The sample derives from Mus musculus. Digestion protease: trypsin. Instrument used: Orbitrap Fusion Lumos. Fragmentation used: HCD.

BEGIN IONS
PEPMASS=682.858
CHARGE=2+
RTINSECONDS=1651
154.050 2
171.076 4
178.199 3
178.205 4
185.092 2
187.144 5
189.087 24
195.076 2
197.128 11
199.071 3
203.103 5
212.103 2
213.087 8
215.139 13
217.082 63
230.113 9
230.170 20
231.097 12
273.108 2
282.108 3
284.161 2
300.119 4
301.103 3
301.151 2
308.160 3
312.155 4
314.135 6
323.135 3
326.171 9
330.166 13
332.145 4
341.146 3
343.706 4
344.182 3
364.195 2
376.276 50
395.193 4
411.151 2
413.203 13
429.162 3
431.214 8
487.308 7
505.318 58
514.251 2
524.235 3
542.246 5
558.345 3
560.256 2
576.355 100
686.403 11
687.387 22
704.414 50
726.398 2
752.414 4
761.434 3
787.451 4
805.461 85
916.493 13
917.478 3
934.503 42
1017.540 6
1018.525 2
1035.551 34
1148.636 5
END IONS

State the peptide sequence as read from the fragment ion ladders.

Charge 2+ and m/z 682.858 put the neutral mass of the precursor at 1363.701 Da.

y series, C-terminal residue first, counted from water plus a proton (19.018):
y1 376.276: +357.258 = K(+229.16)
y2 505.318: +129.042 = E
y3 576.355: +71.037 = A
y4 704.414: +128.059 = Q
y5 805.461: +101.047 = T
y6 934.503: +129.042 = E
y7 1035.551: +101.048 = T
y8 1148.636: +113.085 = L/I
Interval from the last y ion to the full peptide (MH+): 216.07 = a gap (could be D + T, or E + S, in either order)

We read the b series from the N-terminus, starting from a proton (1.007):
b2 217.082: +216.075 = a gap (could be D + T, or E + S, in either order)
b3 330.166: +113.084 = L/I
b4 431.214: +101.048 = T
b5 560.256: +129.042 = E

What the steps support is [216.075]LTETQAEK(tmt); they leave the rest open. L = Leu or Ile.

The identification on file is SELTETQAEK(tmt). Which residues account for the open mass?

SE accounts for the 216.075 gap (calc. 216.075).
Calculated mass 1363.703 Da; observed 1363.701 Da.

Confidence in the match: confident
What each peak is:
y1: 376.28
y2: 505.32
y3: 576.36
y4: 704.41
y5: 805.46
y6: 934.50
y7: 1035.55
y8: 1148.64
b2: 217.08
b3: 330.17
b4: 431.21
b5: 560.26
y2-H2O: 487.31
y3-H2O: 558.35
y4-H2O: 686.40
y4-NH3: 687.39
y5-H2O: 787.45
y6-H2O: 916.49
y6-NH3: 917.48
y7-H2O: 1017.54
y7-NH3: 1018.53
b2-H2O: 199.07
b3-H2O: 312.16
b4-H2O: 413.20
b5-H2O: 542.25
a2: 189.09
internal LT-CO: 187.14
internal LT-H2O: 197.13
internal TE-CO: 203.10
internal TQ-H2O: 212.10
internal TE-H2O: 213.09
internal LT: 215.14
internal TQ: 230.11
internal TE: 231.10
internal TQA: 301.15
internal TET-H2O: 314.14
internal ELT-H2O: 326.17
internal TET: 332.15
internal ELT: 344.18
tag ion: 230.17